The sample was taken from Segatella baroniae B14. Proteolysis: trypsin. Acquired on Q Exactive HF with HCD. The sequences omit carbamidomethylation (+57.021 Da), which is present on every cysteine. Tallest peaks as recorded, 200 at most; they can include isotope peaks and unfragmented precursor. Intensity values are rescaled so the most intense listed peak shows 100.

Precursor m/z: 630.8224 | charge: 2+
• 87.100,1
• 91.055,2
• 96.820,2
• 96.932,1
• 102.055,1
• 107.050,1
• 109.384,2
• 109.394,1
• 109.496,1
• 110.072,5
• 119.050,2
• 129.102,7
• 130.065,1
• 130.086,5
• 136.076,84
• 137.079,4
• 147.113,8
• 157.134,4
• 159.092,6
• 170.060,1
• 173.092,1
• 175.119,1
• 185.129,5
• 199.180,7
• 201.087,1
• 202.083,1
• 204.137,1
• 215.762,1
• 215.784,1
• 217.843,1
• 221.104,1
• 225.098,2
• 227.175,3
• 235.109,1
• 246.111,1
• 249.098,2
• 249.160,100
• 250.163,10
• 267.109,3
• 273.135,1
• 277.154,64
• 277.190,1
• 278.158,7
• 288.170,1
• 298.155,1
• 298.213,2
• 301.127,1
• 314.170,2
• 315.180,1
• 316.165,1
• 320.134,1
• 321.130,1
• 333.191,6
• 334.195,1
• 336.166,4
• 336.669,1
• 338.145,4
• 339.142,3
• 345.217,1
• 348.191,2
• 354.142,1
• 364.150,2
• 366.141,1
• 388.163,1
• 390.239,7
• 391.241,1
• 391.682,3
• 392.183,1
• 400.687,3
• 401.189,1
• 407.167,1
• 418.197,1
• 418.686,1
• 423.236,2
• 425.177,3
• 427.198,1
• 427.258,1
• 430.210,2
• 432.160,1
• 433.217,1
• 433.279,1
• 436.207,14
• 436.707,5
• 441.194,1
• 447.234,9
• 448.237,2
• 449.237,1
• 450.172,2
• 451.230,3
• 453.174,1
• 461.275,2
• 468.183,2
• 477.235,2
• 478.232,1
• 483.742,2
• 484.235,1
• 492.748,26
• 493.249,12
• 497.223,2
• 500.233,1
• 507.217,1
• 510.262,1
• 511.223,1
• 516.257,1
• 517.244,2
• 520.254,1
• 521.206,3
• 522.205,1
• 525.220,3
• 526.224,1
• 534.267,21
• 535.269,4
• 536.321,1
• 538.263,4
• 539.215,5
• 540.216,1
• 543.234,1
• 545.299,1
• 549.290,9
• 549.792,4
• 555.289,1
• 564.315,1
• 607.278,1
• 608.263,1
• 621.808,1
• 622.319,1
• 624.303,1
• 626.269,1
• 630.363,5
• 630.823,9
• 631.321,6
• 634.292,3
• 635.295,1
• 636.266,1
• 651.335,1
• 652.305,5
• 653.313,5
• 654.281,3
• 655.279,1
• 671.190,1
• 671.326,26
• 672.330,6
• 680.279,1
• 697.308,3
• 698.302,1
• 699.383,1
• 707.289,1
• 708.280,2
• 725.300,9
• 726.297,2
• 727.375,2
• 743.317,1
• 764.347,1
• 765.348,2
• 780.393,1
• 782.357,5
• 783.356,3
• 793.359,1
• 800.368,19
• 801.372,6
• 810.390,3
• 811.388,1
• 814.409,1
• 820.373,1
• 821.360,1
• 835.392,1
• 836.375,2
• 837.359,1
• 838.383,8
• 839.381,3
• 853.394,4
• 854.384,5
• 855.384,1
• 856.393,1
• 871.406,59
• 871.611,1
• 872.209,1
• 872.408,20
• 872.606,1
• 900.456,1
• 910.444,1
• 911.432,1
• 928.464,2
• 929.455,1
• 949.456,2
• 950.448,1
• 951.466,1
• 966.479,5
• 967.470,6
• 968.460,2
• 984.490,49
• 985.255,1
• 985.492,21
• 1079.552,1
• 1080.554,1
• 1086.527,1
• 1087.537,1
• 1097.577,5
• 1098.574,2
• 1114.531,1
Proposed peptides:
1) YLIAEHSNWK (99%)
Mods: none; Source protein: TonB-dependent receptor (PBR_1563, D8DTX7); Position in protein: 400-409; Taxon: Segatella baroniae; Measured neutral mass: 1259.630 Da
Annotation: 249.160 (a2), 136.076 (immonium Y), 277.154 (b2), 871.406 (y7), 984.490 (y8), 492.748 (y8 2+), 671.326 (y5), 534.267 (y4), 985.492 (y8 iso1), 872.408 (y7 iso1), 800.368 (y6), 436.207 (y7 2+), 493.249 (y8 2+ iso1), 250.163 (a2 iso1), 447.234 (y3), 630.823 (parent 2+), 549.290 (y9 2+), 147.113 (y1), 390.239 (b3), 199.180 (LI-CO internal), 278.158 (b2 iso1), 129.102 (y1-H2O), 672.330 (y5 iso1), 159.092 (immonium W), 631.321 (parent 2+ iso1), 801.372 (y6 iso1), 333.191 (y2), 967.470 (y8-NH3), 854.384 (y7-NH3), 436.707 (y7 2+ iso1), 185.129 (IA internal), 1097.577 (y9), 130.086 (y1-NH3), 110.072 (immonium H), 782.357 (y6-H2O), 966.479 (y8-H2O), 853.394 (y7-H2O), 549.792 (y9 2+ iso1), 137.079 (immonium Y iso1), 338.145 (AEH internal), 535.269 (y4 iso1), 157.134 (IA-CO internal), 336.166 (y5 2+), 451.230 (IAEH internal), 227.175 (LI internal), 400.687 (y6 2+), 525.220 (HSNW internal), 783.356 (y6-H2O iso1), 425.177 (AEHS internal), 339.142 (HSN internal), 391.682 (y6-H2O 2+), 267.109 (EH internal), 1098.574 (y9 iso1), 225.098 (HS internal), 483.742 (y8-H2O 2+), 314.170 (IAE internal), 727.375 (b6), 448.237 (y3 iso1), 298.213 (LIA internal), 461.275 (b4), 249.098 (EH-H2O internal), 517.244 (y4-NH3), 468.183 (EHSN internal), 430.210 (y3-NH3), 814.409 (b7), 484.235 (y8-NH3 2+), 910.444 (b8-H2O), 336.669 (y5 2+ iso1), 201.087 (AE internal), 516.257 (y4-H2O), 321.130 (HSN-H2O internal), 273.135 (NW-CO internal), 1114.531 (b9), 855.384 (y7-NH3 iso1), 401.189 (y6 2+ iso1), 856.393 (y7-NH3 iso2), 911.432 (b8-NH3), 316.165 (y2-NH3), 699.383 (a6), 392.183 (y6-H2O 2+ iso1), 301.127 (NW internal), 526.224 (HSNW internal iso1), 388.163 (SNW internal), 449.237 (y3 iso2), 202.083 (SN internal), 173.092 (AE-CO internal), 391.241 (b3 iso1), 427.198 (y7-H2O 2+), 1080.554 (y9-NH3), 354.142 (EHS internal), 315.180 (y2-H2O), 320.134 (AEH-H2O internal), 433.279 (a4), 102.055 (immonium E), 334.195 (y2 iso1), 427.258 (LIAE internal)